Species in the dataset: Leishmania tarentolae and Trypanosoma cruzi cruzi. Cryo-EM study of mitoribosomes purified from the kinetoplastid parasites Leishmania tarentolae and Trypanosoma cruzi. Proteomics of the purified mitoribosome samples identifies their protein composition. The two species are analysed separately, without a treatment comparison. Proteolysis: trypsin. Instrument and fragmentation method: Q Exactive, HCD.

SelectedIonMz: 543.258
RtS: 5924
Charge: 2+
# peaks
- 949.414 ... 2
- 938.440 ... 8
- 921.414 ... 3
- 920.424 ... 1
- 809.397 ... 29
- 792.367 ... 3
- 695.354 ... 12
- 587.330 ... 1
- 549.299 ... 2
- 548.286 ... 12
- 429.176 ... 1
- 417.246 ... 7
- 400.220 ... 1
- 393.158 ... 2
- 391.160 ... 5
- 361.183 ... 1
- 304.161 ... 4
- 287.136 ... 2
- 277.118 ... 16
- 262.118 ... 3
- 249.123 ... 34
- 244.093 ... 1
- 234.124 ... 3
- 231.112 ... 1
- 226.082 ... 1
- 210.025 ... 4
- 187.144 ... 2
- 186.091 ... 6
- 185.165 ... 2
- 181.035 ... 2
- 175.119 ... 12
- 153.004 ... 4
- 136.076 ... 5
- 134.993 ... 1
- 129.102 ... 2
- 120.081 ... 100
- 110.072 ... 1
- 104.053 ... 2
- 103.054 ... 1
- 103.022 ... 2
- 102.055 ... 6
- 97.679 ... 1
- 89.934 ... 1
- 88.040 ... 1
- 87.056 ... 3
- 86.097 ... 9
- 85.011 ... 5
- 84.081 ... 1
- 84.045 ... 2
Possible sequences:
* FENFMIER	99%
Elemental formula: C49H72N12O14S
Cleavages seen: 7 of 7
Protein match: 2-oxoisovalerate dehydrogenase subunit alpha (LtaPh_2116300, A0A640KG17)
Taxon: Leishmania tarentolae
Precursor neutral mass: 1084.501 Da
Fragment assignments:
immonium E-H2O 84.045
immonium L/I 86.097
immonium N 87.056
immonium E 102.055
immonium M 104.053
immonium F 120.081
y1+ 175.119
EN-H2O internal 226.082
NF-CO internal 234.124
EN internal 244.093
a2+ 249.123
NF internal 262.118
b2+ 277.118
y2-NH3+ 287.136
y2+ 304.161
b3+ 391.160
NFM internal 393.158
y3-NH3+ 400.220
y3+ 417.246
y4+ 548.286
y5+ 695.354
y6-NH3+ 792.367
y6+ 809.397
y7-H2O+ 920.424
y7-NH3+ 921.414
y7+ 938.440